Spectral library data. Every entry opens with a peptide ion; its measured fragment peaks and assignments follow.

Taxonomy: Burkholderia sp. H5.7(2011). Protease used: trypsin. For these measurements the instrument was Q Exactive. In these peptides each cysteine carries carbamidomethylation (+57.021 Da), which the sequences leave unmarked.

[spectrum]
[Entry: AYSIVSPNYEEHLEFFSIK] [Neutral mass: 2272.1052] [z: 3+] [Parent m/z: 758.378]
#mz | Relative intensity | annotation
173.129 | 448 | internal-SI-CO
185.093 | 108 | internal-SP
185.165 | 79 | 
187.107 | 68 | internal-VS
201.088 | 83 | 
201.123 | 279 | internal-SI
207.113 | 1000 | a2
212.103 | 166 | internal-PN
213.087 | 81 | 
235.108 | 503 | b2
260.197 | 90 | y2
300.191 | 88 | internal-SIV
304.130 | 515 | b3-H2O
322.140 | 374 | b3
347.228 | 151 | y3
362.210 | 87 | 
389.219 | 152 | 
393.252 | 97 | 
407.228 | 56 | 
417.214 | 196 | b4-H2O
418.753 | 103 | 
454.271 | 71 | 
494.295 | 94 | y4
505.199 | 56 | 
562.786 | 224 | 
591.242 | 67 | 
610.329 | 169 | 
620.376 | 67 | 
641.371 | 133 | y5
642.364 | 66 | 
721.856 | 103 | 
723.417 | 435 | 
732.320 | 89 | 
770.429 | 128 | 
778.382 | 115 | y12 2+
808.498 | 75 | 
818.393 | 92 | y13-NH3 2+
826.904 | 479 | y13 2+
827.405 | 957 | 
836.503 | 287 | 
861.408 | 59 | y14-H2O 2+
861.905 | 84 | y14-NH3 2+
870.424 | 238 | y14 2+
870.921 | 596 | 
883.483 | 101 | y7
907.536 | 189 | 
911.945 | 58 | 
912.477 | 143 | 
919.945 | 92 | y15 2+
920.454 | 156 | y15 2+ iso1
1020.540 | 219 | y8
1027.516 | 96 | 
1036.582 | 223 | 
1037.572 | 96 | 
1124.566 | 291 | 
1149.605 | 120 | y9
1150.613 | 295 | 
1278.642 | 160 | y10
1441.695 | 80 | y11
1442.697 | 113 | y11 iso1
1652.766 | 66 | y13
1653.800 | 139 | 
1654.763 | 67 | 
1740.819 | 68 | 
P(correct): 0.99

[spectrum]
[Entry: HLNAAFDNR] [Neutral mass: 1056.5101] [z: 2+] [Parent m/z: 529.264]
#mz | Relative intensity | annotation
74.061 | 68 | 
83.061 | 39 | 
84.045 | 34 | 
84.081 | 106 | 
86.097 | 292 | imm(L/I)
110.072 | 1000 | imm(H)
129.066 | 21 | 
129.103 | 192 | 
130.086 | 44 | 
131.082 | 42 | 
136.076 | 63 | 
138.066 | 67 | 
143.118 | 35 | 
147.113 | 68 | 
157.134 | 43 | 
158.093 | 45 | y1-NH3
169.098 | 35 | 
169.134 | 44 | 
171.113 | 35 | 
175.119 | 191 | y1
178.134 | 88 | 
185.129 | 37 | 
200.139 | 90 | internal-LN-CO
206.129 | 50 | 
223.155 | 751 | a2
228.135 | 36 | internal-LN
240.135 | 32 | 
244.093 | 117 | 
250.166 | 22 | 
251.150 | 624 | b2
272.135 | 95 | y2-NH3
289.162 | 660 | y2
303.687 | 39 | 
315.167 | 48 | 
343.162 | 34 | 
343.206 | 53 | 
347.183 | 168 | b3-H2O
365.193 | 39 | b3
437.732 | 42 | 
447.253 | 21 | 
473.249 | 44 | 
497.257 | 84 | 
507.264 | 50 | b5
520.263 | 43 | 
520.789 | 85 | 
521.277 | 45 | 
551.257 | 64 | y4
603.284 | 48 | 
610.339 | 43 | 
612.322 | 44 | 
616.380 | 102 | 
622.292 | 103 | y5
633.293 | 48 | 
685.383 | 41 | 
693.331 | 171 | y6
715.450 | 118 | 
769.362 | 85 | b7
790.349 | 80 | y7-NH3
807.375 | 869 | y7
829.416 | 77 | 
874.448 | 55 | 
920.461 | 411 | y8
931.422 | 21 | 
945.486 | 22 | 
P(correct): 0.99

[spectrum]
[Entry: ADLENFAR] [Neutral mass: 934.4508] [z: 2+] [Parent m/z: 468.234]
#mz | Relative intensity | annotation
70.066 | 151 | 
72.082 | 135 | 
74.061 | 70 | 
84.045 | 53 | imm(E-H2O)
84.081 | 52 | 
86.097 | 924 | imm(L/I)
87.056 | 26 | imm(N)
88.040 | 23 | imm(D)
101.071 | 88 | 
102.056 | 42 | imm(E)
110.072 | 30 | 
115.087 | 39 | 
120.081 | 295 | imm(F)
127.087 | 19 | 
128.107 | 32 | 
129.103 | 84 | 
136.076 | 46 | 
141.066 | 160 | 
145.097 | 32 | 
147.113 | 23 | 
155.082 | 21 | 
158.093 | 34 | y1-NH3
159.077 | 133 | a2
173.094 | 55 | 
173.129 | 1000 | 
175.119 | 241 | y1
187.071 | 137 | b2
191.118 | 37 | 
199.182 | 21 | 
201.124 | 300 | internal-DL-CO
208.922 | 30 | 
215.139 | 99 | internal-LE-CO
219.151 | 17 | 
229.120 | 26 | internal-DL
234.124 | 20 | internal-NF-CO
243.134 | 65 | internal-LE
244.092 | 12 | internal-EN
246.156 | 73 | y2
254.149 | 47 | 
262.118 | 52 | internal-NF
271.176 | 21 | 
288.204 | 113 | 
300.154 | 39 | b3
303.665 | 12 | 
393.223 | 77 | y3
401.288 | 13 | 
474.270 | 83 | 
490.240 | 38 | y4-NH3
507.268 | 430 | y4
571.285 | 58 | 
588.311 | 169 | 
588.407 | 17 | 
618.298 | 52 | y5-H2O
619.293 | 38 | 
636.310 | 376 | y5
647.276 | 20 | 
652.336 | 23 | 
717.451 | 28 | 
718.356 | 42 | 
735.379 | 583 | 
749.395 | 196 | y6
863.485 | 13 | 
864.418 | 61 | y7
865.432 | 40 | 
P(correct): 0.99

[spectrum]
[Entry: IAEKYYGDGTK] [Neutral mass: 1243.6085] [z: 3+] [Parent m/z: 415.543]
#mz | Relative intensity | annotation
86.097 | 1000 | imm(L/I)
101.071 | 57 | 
102.055 | 130 | imm(E)
110.071 | 51 | 
120.081 | 54 | 
129.065 | 18 | 
129.102 | 769 | y1-H2O
130.050 | 20 | 
130.086 | 61 | y1-NH3
136.076 | 113 | imm(Y)
143.117 | 45 | 
147.112 | 146 | y1
155.081 | 57 | 
157.133 | 125 | a2
158.092 | 21 | 
173.092 | 111 | internal-AE-CO
175.119 | 171 | 
185.128 | 49 | b2
185.165 | 17 | 
197.128 | 47 | 
199.070 | 18 | 
201.087 | 57 | internal-AE
201.123 | 17 | 
208.746 | 47 | 
215.138 | 75 | 
240.134 | 118 | 
248.160 | 21 | y2
288.202 | 45 | 
303.675 | 21 | 
305.181 | 172 | y3
384.236 | 81 | 
389.249 | 104 | 
421.209 | 16 | internal-EKY
447.270 | 31 | 
457.716 | 49 | y8-NH3 2+
459.218 | 18 | y5-H2O
466.229 | 100 | y8 2+
473.246 | 46 | 
474.232 | 18 | 
477.231 | 153 | y5
485.281 | 55 | 
490.275 | 99 | 
492.244 | 66 | internal-AEKY
499.296 | 18 | 
500.285 | 40 | 
513.279 | 92 | 
517.309 | 102 | 
521.745 | 35 | y9-H2O 2+
522.247 | 36 | y9-H2O 2+ iso1
530.749 | 18 | y9 2+
566.266 | 108 | y10 2+
572.310 | 17 | 
582.299 | 50 | 
589.342 | 85 | 
600.309 | 18 | 
611.295 | 17 | 
628.336 | 21 | 
640.294 | 214 | y6
646.343 | 43 | 
702.392 | 46 | 
729.341 | 38 | 
785.341 | 19 | y7-H2O
803.355 | 333 | y7
931.453 | 71 | y8
P(correct): 0.99

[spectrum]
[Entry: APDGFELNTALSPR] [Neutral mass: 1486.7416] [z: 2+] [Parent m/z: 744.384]
#mz | Relative intensity | annotation
119.081 | 110 | 
120.080 | 108 | imm(F)
141.102 | 380 | a2
143.117 | 191 | 
169.097 | 249 | b2
171.112 | 138 | 
175.118 | 146 | y1
187.144 | 277 | 
213.086 | 367 | 
215.139 | 234 | 
230.112 | 416 | 
232.140 | 195 | 
243.132 | 99 | 
254.149 | 458 | internal-ALS-H2O
255.145 | 104 | y2-NH3
270.107 | 178 | internal-PDG
272.161 | 543 | internal-ALS
284.123 | 234 | b3
303.665 | 110 | 
339.237 | 178 | 
341.143 | 163 | b4
344.179 | 123 | 
359.202 | 414 | y3
367.234 | 174 | 
383.189 | 113 | 
385.244 | 89 | 
389.180 | 193 | 
417.174 | 145 | internal-PDGF
432.219 | 266 | 
460.218 | 344 | a5
472.285 | 165 | y4
482.258 | 93 | 
488.209 | 112 | b5
496.272 | 122 | 
543.325 | 223 | y5
546.216 | 157 | internal-PDGFE
547.241 | 116 | 
595.338 | 132 | 
617.256 | 133 | b6
644.368 | 275 | y6
648.295 | 234 | 
659.304 | 85 | internal-PDGFEL
660.360 | 103 | 
708.857 | 421 | y13 2+
735.371 | 142 | p-H2O 2+
758.410 | 688 | y7
762.333 | 800 | 
858.383 | 100 | 
871.496 | 711 | y8
875.419 | 1000 | 
902.489 | 98 | 
974.486 | 626 | 
1000.539 | 796 | y9
1031.528 | 133 | 
1085.512 | 171 | 
1086.496 | 130 | 
1103.529 | 906 | 
1147.615 | 206 | y10
1159.586 | 270 | 
1204.628 | 416 | y11
1216.599 | 178 | 
1258.657 | 204 | 
1259.641 | 115 | 
1319.653 | 586 | y12
P(correct): 0.99